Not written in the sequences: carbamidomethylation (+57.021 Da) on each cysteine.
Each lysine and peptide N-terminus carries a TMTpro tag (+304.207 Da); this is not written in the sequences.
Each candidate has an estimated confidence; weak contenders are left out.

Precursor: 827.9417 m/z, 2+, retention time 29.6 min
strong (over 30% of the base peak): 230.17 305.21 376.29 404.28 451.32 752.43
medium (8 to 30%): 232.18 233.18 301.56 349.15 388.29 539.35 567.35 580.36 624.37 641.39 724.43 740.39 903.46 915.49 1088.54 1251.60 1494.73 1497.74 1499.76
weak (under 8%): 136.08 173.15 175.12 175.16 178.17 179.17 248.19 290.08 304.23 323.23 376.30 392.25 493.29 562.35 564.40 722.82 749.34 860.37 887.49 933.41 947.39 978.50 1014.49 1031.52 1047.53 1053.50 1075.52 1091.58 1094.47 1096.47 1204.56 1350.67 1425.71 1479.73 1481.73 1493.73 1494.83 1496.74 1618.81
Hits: {"VYGQYCEK": "99%"}
Modifications: only the fixed ones; Chemical formula: C62[13C]14H117N13[15N]4O21S; Calculated monoisotopic mass: 1653.8682 Da; Error: +0.4 ppm; Matched intensity: 69%; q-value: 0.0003; Source protein: Integrin beta (Itgb8, A0ABK0L719); Residues: 540-547; Stretches of unproven order: none
Peak annotations:
y1 451.32
y2 580.36
y3 740.39
y4 903.46
y5 1031.52
y6 1088.54
y7 1251.60
b1 404.28
b2 567.35
b3 624.37
b4 752.43
b5 915.49
b6 1075.52
b7 1204.56
y2-H2O 562.35
y5-NH3 1014.49
a1 376.29
a2 539.35
a4 724.43
a5 887.49
a6 1047.53
internal-CE 290.08
internal-YGQ 349.15
Imm-Y 136.08
tag ion 305.21

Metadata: The sample was obtained from Rattus norvegicus. Recorded for this sample: material: whole brain. Protein cleavage by trypsin. Instrument used: Orbitrap Fusion. Fragmentation used: HCD.